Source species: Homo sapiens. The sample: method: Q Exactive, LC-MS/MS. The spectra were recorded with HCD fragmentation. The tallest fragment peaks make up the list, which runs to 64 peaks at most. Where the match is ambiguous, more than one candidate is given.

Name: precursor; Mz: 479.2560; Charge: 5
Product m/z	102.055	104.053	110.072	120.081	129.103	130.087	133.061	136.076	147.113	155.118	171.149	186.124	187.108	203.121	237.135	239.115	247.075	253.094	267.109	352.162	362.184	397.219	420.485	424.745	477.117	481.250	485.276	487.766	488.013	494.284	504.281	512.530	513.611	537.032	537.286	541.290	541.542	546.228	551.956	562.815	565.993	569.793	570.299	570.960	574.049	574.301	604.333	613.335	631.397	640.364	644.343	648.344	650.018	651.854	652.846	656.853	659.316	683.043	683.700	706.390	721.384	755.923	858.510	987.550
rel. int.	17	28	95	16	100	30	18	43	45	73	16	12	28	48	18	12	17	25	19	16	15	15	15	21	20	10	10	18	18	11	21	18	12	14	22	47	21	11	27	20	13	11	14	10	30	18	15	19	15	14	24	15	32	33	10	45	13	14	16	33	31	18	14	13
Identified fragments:
133.061 y1 +N
631.397 y5
858.510 y7 +QV
987.550 y8 +E
494.284 y8++
562.815 y9++ +H
613.335 y10++ +T
656.853 y11++ +S
706.390 y12++ +V
755.923 y13++ +V
504.281 y13+++
565.993 y15+++ +GK
604.333 y16+++ +D
650.018 y17+++ +H
683.043 y18+++ +V
721.384 y19+++ +D
485.276 y8-H2O++
648.344 y11-NH3++
203.121 a2
352.162 int DVH
102.055 imm E
104.053 imm M
110.072 imm H
Best match: VMDVHDGKVVSTHEQVLRTKN (prob. 99%)
Error: +4.5 ppm
Backbone bonds with an ion: 14 of 20
Source protein: Keratin, type I cytoskeletal 14 (KRT14, P02533)
Measured neutral mass: 2391.244 Da